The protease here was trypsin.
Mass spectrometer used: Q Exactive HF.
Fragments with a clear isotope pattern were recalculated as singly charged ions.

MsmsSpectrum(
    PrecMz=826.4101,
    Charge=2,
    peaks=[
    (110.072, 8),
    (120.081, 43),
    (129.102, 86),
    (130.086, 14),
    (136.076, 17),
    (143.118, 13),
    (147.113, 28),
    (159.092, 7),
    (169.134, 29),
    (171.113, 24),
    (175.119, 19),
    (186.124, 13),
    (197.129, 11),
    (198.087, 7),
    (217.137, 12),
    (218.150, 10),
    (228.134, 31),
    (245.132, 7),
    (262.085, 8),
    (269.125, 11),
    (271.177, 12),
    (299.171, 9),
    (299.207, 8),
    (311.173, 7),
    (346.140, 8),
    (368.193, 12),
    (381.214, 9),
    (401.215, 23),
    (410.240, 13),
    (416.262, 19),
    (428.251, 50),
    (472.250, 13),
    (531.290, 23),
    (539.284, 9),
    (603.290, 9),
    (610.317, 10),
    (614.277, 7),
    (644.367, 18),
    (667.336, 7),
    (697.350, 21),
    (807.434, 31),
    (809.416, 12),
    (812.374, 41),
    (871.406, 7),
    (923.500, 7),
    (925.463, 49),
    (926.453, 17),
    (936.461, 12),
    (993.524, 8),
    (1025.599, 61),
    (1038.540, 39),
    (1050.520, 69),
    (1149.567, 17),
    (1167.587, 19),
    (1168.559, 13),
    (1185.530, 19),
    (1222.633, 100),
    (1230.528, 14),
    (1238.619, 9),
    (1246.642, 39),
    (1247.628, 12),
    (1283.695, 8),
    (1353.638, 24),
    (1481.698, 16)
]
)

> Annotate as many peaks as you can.
129.102 is y1-H2O, 130.086 is y1-NH3, 136.076 is immonium Y, 143.118 is a2, 147.113 is y1, 171.113 is b2, 218.150 is y2, 228.134 is b3, 271.177 is a4, 299.171 is b4, 381.214 is y3, 539.284 is y5, 610.317 is y6, 614.277 is b7, 697.350 is y7, 812.374 is y8, 925.463 is y9, 1038.540 is y10, 1149.567 is y11-H2O, 1167.587 is y11, 1238.619 is y12, 1353.638 is y13, 1481.698 is y15

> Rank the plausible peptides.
{"VAGAS[+27.9949]AEILDSASAYAK": "85%"}

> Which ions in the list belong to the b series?
b2, b3, b4 and b7.

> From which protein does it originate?
Uncharacterized protein (LOC100843983, I1HZG4), residues 39 to 55.